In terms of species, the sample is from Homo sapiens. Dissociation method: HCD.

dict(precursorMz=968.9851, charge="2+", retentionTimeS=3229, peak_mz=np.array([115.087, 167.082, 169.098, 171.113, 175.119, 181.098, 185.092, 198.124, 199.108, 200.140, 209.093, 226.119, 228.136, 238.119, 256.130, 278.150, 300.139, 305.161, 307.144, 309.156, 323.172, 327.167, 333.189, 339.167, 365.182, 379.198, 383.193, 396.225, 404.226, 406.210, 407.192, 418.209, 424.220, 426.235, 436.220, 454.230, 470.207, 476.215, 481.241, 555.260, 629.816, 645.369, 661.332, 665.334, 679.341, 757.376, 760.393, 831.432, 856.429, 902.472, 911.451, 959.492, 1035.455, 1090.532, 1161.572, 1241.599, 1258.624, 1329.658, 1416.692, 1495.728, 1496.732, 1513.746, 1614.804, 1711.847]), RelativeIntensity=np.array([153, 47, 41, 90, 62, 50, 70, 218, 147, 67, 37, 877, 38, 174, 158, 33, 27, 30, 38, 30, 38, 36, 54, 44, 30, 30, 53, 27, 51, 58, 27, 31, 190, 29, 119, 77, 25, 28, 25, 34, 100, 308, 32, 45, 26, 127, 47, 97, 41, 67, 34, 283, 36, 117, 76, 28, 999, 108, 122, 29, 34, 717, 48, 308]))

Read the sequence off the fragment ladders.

The neutral mass of the precursor (m/z 968.9851, 2+) is 1935.956 Da.

y series (read from the C-terminus; start 19.018, water plus a proton):
y1 175.119: +156.101 = R
y3 333.189: +158.070 = a gap consistent with A + S, or G + T
y4 404.226: +71.037 = A
y6 645.369: +241.143 = a gap consistent with L/I + Q
y7 760.393: +115.024 = D
y8 831.432: +71.039 = A
y9 902.472: +71.040 = A
y10 959.492: +57.020 = G
y11 1090.532: +131.040 = M
y12 1161.572: +71.040 = A
y13 1258.624: +97.052 = P
y14 1329.658: +71.034 = A
y15 1416.692: +87.034 = S
y16 1513.746: +97.054 = P
y17 1614.804: +101.058 = T
y18 1711.847: +97.043 = P
Difference between MH+ and the last y ion: 225.12 = a gap consistent with P + Q

b series, read from the N-terminus, starting from a proton (1.007):
b2 226.119: +225.112 = a gap consistent with P + Q
b3 323.172: +97.053 = P
b4 424.220: +101.048 = T
b? 679.341: +255.121 = a gap, not read here

These singly charged ions give only part of the sequence: <225.112>PTPSAPAMGAAD<241.143>A<158.070>R.

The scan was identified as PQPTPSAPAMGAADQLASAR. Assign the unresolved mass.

- PQ: calculated 225.111, observed 225.112
- QL: calculated 241.143, observed 241.143
- SA: calculated 158.069, observed 158.070
The peptide's calculated mass is 1935.947 Da.

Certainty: very high, 99%
Fragment assignments:
m/z 167.082: PS-H2O internal
m/z 169.098: AP internal
m/z 171.113: PT-CO internal
m/z 175.119: y1
m/z 181.098: PT-H2O internal
m/z 185.092: PS internal
m/z 198.124: a2
m/z 199.108: PT internal
m/z 209.093: b2-NH3
m/z 226.119: b2
m/z 238.119: PSA-H2O internal
m/z 256.130: PSA internal
m/z 300.139: PAM internal
m/z 305.161: b3-H2O
m/z 309.156: QPT-H2O internal
m/z 323.172: b3
m/z 327.167: QPT internal
m/z 333.189: y3
m/z 383.193: PTPS internal
m/z 396.225: a4
m/z 404.226: y4
m/z 406.210: b4-H2O
m/z 407.192: b4-NH3
m/z 424.220: b4
m/z 454.230: PTPSA internal
m/z 555.260: PSAPAM internal
m/z 629.816: y13++
m/z 645.369: y6
m/z 661.332: b7-H2O
m/z 665.334: y14++
m/z 679.341: b7
m/z 757.376: y16++
m/z 760.393: y7
m/z 831.432: y8
m/z 856.429: y18++
m/z 902.472: y9
m/z 911.451: y19-H2O++
m/z 959.492: y10
m/z 1090.532: y11
m/z 1161.572: y12
m/z 1241.599: y13-NH3
m/z 1258.624: y13
m/z 1329.658: y14
m/z 1416.692: y15
m/z 1495.728: y16-H2O
m/z 1496.732: y16-NH3
m/z 1513.746: y16
m/z 1614.804: y17
m/z 1711.847: y18